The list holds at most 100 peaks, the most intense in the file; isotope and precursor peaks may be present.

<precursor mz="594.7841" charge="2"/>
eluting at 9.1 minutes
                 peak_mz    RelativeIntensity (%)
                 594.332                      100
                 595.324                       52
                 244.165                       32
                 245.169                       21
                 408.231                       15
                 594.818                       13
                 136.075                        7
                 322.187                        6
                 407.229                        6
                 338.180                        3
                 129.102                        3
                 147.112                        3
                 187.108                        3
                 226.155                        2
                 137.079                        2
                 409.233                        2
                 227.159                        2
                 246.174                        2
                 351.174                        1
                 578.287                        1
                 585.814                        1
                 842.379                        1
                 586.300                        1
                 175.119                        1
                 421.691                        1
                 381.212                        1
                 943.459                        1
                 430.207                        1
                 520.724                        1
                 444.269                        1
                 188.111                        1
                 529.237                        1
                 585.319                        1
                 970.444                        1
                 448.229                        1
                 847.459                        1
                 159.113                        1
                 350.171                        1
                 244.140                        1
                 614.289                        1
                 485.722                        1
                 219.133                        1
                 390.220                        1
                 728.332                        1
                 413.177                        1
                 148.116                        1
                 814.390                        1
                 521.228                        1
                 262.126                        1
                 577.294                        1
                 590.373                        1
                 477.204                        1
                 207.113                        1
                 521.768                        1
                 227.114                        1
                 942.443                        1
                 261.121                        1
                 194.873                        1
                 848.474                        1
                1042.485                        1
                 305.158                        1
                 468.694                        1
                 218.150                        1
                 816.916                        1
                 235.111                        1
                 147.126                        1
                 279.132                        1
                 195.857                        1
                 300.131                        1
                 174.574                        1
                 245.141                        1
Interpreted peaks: 842.379 [b8], 421.691 [b8(2+)], 520.724 [b10-17(2+)], 529.237 [b10(2+)], 970.444 [b9], 244.140 [b2], 614.289 [b6], 485.722 [b9(2+)], 219.133 [y2], 728.332 [b7], 413.177 [b8-17(2+)], 521.228 [b10-17(2+) isotope], 477.204 [b9-17(2+)], 227.114 [b2-17], 942.443 [a9], 245.141 [b2 isotope]
Proposed peptide: SRPSGENNQSI [probable, 90%]
Modified residues: none | Precursor mass error: +0.5 ppm | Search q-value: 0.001 | Species: Akkermansia muciniphila | Observed mass: 1187.554 Da | Residues whose order the peaks leave open: S1-R2, P3-E6

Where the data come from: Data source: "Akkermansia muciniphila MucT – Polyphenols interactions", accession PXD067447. The sample derives from Akkermansia muciniphila ATCC BAA-835. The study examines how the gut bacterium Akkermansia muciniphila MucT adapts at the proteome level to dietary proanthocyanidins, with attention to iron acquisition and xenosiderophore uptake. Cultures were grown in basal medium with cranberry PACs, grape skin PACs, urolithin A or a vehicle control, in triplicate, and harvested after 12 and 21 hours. Conditions of this sample: strain: MucT (ATCC BAA-835); material: cells; medium: basal medium; treatment: vehicle control; time: 21 h. The sample was digested using trypsin. Mass spectrometer Orbitrap Exploris 480, fragmentation HCD.